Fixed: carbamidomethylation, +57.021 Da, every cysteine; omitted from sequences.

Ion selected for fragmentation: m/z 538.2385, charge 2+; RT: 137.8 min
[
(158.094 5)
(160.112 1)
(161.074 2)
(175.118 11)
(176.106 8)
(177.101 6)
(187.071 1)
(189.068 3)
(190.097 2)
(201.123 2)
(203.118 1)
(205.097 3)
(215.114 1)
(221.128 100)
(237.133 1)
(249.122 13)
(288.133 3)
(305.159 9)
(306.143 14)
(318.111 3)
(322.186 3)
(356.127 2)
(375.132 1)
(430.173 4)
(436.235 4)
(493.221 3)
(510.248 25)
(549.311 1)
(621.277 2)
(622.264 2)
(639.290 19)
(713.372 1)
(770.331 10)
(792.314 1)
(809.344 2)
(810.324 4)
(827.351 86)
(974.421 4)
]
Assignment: TFGMEGMFR, probability 99%
Mods: none
Elemental formula: C47H70N12O13S2
Matched intensity: 92%
Bonds covered: 7 of 8
Taxon: Pseudomonas aeruginosa
Precursor neutral mass: 1074.462 Da
Order not fixed by the main ion series: G6-M7
Fragment matches: y1 at 175.118 | y2 at 322.186 | y4 at 510.248 | y5 at 639.290 | y6 at 770.331 | y7 at 827.351 | y8 at 974.421 | b2 at 249.122 | b3 at 306.143 | y1-17 at 158.094 | y2-17 at 305.159 | y4-17 at 493.221 | y5-18 at 621.277 | y5-17 at 622.264 | y7-18 at 809.344 | y7-17 at 810.324 | b3-18 at 288.133 | a2 at 221.128 | internal GM-28 at 161.074 | internal FG-28 at 177.101 | internal EG at 187.071 | internal GM at 189.068 | internal FG at 205.097 | internal GME at 318.111 | internal GMEG at 375.132

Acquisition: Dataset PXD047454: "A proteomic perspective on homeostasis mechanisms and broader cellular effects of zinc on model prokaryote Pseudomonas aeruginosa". The sample comes from Pseudomonas aeruginosa PAO1. The sample: material: cells; medium: M9 minimal medium; time: 16 h (mid-log phase). Proteolysis: trypsin. The mass spectrometer was Q Exactive.